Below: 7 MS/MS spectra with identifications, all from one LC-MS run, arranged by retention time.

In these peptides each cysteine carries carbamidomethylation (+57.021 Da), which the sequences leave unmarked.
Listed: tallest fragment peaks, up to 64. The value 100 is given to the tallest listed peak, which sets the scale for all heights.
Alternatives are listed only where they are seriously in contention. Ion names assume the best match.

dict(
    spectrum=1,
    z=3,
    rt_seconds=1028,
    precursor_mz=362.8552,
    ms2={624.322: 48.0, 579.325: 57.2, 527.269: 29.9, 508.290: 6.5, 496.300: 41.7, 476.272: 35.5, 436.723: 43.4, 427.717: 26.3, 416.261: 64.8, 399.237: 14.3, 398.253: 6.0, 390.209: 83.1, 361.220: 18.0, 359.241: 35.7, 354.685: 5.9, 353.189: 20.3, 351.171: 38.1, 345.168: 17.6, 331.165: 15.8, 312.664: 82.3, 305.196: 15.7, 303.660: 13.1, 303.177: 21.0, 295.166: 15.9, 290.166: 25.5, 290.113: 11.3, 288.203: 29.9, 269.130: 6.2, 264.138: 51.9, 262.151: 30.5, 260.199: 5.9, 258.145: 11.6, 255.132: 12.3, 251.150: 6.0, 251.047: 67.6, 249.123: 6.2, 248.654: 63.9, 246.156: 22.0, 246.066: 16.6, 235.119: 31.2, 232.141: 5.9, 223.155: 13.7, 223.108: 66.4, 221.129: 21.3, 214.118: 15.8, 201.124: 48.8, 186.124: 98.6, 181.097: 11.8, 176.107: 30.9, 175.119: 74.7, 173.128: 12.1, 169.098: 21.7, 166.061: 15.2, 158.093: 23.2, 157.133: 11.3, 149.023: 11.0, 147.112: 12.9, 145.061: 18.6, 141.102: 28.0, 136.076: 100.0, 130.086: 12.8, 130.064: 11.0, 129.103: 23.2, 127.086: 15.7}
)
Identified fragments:
- y1 +R, 175.119
- y2 +G, 232.141
- y3 +A, 303.177
- y4 +S, 390.209
- y5 +H, 527.269
- y5^2+, 264.138
- y6 +P, 624.322
- y6^2+, 312.664
- y8^2+ +FT, 436.723
- b2 +NV, 214.118
- y1-NH3, 158.093
- y5-H2O^2+, 255.132
- y6-H2O^2+, 303.660
- a2, 186.124
Interpretation: NVFTPHSAGR selected as M+1
Assignment confidence: 99%

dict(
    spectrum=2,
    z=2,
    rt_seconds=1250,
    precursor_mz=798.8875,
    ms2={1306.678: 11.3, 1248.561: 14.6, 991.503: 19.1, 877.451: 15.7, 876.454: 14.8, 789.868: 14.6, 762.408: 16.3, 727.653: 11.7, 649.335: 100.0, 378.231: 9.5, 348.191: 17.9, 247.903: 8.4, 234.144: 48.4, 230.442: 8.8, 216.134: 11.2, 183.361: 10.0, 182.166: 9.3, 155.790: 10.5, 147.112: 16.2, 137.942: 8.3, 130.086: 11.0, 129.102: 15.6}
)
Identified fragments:
- y1 +K, 147.112
- y2 +S, 234.144
- y3 +N, 348.191
- b5, 649.335
- b6 +L, 762.408
- b7 +N, 876.454
- b10 +NEE, 1248.561
- y1-H2O, 129.102
- y1-NH3, 130.086
- y2-H2O, 216.134
- precursor-NH3^2+, 789.868
- b7 isotope, 877.451
Interpretation: RLYTDLNNEENSK selected as M+1
Assignment confidence: 99%

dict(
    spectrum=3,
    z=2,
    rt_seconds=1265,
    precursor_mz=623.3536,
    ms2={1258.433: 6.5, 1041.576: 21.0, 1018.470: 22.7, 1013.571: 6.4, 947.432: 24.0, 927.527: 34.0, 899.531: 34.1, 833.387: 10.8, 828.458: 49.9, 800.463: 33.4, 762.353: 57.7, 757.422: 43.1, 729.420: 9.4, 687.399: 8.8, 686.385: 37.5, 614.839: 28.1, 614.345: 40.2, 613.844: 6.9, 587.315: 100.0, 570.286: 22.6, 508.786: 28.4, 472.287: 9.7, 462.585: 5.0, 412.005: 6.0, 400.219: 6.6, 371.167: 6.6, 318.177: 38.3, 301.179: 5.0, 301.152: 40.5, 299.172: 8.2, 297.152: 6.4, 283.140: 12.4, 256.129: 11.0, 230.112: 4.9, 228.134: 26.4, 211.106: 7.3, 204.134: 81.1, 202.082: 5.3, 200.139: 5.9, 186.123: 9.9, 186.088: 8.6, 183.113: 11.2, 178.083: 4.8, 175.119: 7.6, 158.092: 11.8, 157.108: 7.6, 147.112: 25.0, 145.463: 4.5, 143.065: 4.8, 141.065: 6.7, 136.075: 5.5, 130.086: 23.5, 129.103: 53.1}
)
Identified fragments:
- y1 +K, 147.112
- y2 +G, 204.134
- y3 +N, 318.177
- b4, 472.287
- b5 +D, 587.315
- b6 +V, 686.385
- b7 +A, 757.422
- b8 +A, 828.458
- b9 +V, 927.527
- b10 +N, 1041.576
- y1-H2O, 129.103
- y1-NH3, 130.086
- y2-H2O, 186.123
- y3-NH3, 301.152
- y4-NH3, 400.219
- b5-NH3, 570.286
- a8, 800.463
- a9, 899.531
- a10, 1013.571
- precursor-H2O^2+, 613.844
- precursor-NH3^2+, 614.345
Interpretation: RTTIDVAAVNGK selected as M+1
Assignment confidence: 99%

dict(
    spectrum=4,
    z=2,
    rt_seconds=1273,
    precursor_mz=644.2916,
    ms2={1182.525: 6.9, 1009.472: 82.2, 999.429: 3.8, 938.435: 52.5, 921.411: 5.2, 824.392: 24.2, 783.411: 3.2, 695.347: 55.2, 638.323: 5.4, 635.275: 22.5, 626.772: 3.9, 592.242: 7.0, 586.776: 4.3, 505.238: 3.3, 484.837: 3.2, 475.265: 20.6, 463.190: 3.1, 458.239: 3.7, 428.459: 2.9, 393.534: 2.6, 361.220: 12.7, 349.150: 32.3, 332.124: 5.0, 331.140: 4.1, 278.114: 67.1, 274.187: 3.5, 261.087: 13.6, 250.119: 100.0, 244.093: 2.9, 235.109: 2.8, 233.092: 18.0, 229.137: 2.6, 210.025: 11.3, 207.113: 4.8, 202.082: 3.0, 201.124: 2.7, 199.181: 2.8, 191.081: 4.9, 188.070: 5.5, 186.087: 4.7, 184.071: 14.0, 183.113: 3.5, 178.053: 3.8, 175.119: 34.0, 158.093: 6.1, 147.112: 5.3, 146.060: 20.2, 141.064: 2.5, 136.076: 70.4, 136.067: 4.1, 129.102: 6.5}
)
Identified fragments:
- y1 +R, 175.119
- y2 +V, 274.187
- y3 +S, 361.220
- y4 +N, 475.265
- y5 +Y, 638.323
- y6 +G, 695.347
- y7 +E, 824.392
- y8 +N, 938.435
- y9 +A, 1009.472
- y9^2+, 505.238
- y10^2+ +Y, 586.776
- b2 +NY, 278.114
- b3 +A, 349.150
- b4 +N, 463.190
- b5 +E, 592.242
- y1-NH3, 158.093
- y4-NH3, 458.239
- y8-NH3, 921.411
- b2-NH3, 261.087
- b3-H2O, 331.140
- b3-NH3, 332.124
- a2, 250.119
- precursor-NH3^2+, 635.275
- internal NS-H2O, 184.071
- internal AN, 186.087
- internal NS, 202.082
- internal YA-CO, 207.113
- internal YA, 235.109
- internal NE, 244.093
- Y immonium, 136.076
Interpretation: NYANEGYNSVR selected as M+1
Assignment confidence: 99%

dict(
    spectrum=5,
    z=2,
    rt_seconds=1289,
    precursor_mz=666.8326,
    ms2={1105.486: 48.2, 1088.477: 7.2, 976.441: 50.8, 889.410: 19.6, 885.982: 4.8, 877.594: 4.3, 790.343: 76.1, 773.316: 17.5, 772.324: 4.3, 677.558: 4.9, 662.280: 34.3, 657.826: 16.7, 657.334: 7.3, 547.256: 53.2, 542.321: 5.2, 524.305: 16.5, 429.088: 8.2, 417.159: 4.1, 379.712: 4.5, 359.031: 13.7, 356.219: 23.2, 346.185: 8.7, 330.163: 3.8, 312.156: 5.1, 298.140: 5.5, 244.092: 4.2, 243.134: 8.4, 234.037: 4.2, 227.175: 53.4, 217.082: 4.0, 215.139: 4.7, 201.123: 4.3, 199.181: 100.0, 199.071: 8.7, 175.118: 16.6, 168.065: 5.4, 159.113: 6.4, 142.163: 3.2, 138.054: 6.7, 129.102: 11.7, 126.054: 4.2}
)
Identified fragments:
- y1 +R, 175.118
- y3 +GN, 346.185
- y5 +SN, 547.256
- y6 +D, 662.280
- y7 +Q, 790.343
- y8 +V, 889.410
- y9 +S, 976.441
- y10 +E, 1105.486
- b2 +LL, 227.175
- b3 +E, 356.219
- b5 +SV, 542.321
- y7-H2O, 772.324
- y7-NH3, 773.316
- y10-NH3, 1088.477
- b5-H2O, 524.305
- a2, 199.181
- precursor-H2O^2+, 657.334
- precursor-NH3^2+, 657.826
- internal ES-H2O, 199.071
- internal LE-CO, 215.139
- internal ES, 217.082
- internal LE, 243.134
- internal QD, 244.092
- internal LES-H2O, 312.156
- internal LES, 330.163
Interpretation: LLESVQDSNGNR selected as M+1
Assignment confidence: 99%

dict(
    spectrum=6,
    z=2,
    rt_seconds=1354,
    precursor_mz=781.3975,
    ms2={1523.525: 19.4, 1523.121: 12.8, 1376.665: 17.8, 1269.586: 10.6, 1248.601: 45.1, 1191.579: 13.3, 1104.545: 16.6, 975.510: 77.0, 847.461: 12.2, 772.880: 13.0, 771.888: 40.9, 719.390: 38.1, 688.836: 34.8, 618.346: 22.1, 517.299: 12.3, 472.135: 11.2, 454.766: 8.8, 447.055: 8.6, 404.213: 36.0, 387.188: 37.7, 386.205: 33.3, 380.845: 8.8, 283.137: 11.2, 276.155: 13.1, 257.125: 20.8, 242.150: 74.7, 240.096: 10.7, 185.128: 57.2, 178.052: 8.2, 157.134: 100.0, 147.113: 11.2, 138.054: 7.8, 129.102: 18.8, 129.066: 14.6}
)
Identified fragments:
- y1 +K, 147.113
- y2 +E, 276.155
- y3 +Q, 404.213
- y4 +L, 517.299
- y5 +T, 618.346
- y6 +T, 719.390
- y9 +GAQ, 975.510
- y10 +E, 1104.545
- y11 +S, 1191.579
- y12 +G, 1248.601
- y14 +GA, 1376.665
- y14^2+, 688.836
- b2 +AI, 185.128
- b3 +G, 242.150
- y1-H2O, 129.102
- y3-H2O, 386.205
- y3-NH3, 387.188
- a2, 157.134
- precursor-H2O^2+, 771.888
- internal GA, 129.066
- internal GAQ, 257.125
Interpretation: AIGAGSEGAQTTLQEK selected as M+1
Assignment confidence: 99%

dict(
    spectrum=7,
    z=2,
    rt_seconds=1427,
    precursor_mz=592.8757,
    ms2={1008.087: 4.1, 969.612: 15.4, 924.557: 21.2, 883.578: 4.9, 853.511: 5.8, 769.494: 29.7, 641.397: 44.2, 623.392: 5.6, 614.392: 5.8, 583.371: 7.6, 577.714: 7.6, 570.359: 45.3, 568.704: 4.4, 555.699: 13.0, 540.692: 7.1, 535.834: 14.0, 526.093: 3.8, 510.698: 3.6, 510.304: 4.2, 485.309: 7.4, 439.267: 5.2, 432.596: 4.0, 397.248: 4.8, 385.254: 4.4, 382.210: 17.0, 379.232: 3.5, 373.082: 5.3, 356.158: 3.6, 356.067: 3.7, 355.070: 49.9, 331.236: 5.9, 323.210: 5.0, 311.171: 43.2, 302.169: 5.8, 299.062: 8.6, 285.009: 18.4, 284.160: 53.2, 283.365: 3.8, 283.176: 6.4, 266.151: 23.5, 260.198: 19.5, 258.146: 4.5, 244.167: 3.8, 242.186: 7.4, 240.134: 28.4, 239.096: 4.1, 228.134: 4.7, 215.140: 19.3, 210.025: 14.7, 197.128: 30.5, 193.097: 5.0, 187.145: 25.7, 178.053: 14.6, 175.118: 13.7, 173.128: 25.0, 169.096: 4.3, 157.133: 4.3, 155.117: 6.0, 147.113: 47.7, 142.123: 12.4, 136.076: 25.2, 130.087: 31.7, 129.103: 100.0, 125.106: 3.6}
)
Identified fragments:
- y1 +K, 147.113
- y2 +I, 260.198
- y3 +A, 331.236
- y6 +PAA, 570.359
- y7 +A, 641.397
- y8 +K, 769.494
- y8^2+, 385.254
- y10 +SI, 969.612
- y10^2+, 485.309
- y11^2+ +T, 535.834
- b2 +LT, 215.140
- b3 +S, 302.169
- b6 +IKA, 614.392
- b9 +PAA, 853.511
- b10 +A, 924.557
- y1-H2O, 129.103
- y1-NH3, 130.087
- y2-H2O, 242.186
- b2-H2O, 197.128
- b3-H2O, 284.160
- b4-H2O, 397.248
- a2, 187.145
- precursor-H2O^2+, 583.371
- internal AP, 169.096
- internal APA, 240.134
- internal APAA, 311.171
Interpretation: LTSIKAPAAAIK selected as M+1
Assignment confidence: 99%

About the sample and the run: Material from Dictyostelium discoideum was analysed. Recorded for this sample: strain: AX3; genotype: wild type; treatment: immunoprecipitation with anti-O-Ser-fucose antibody; extract: anti-FOS immunoprecipitate. Enzyme used for proteolysis: trypsin. MS/MS on Q Exactive Plus, fragmentation by HCD.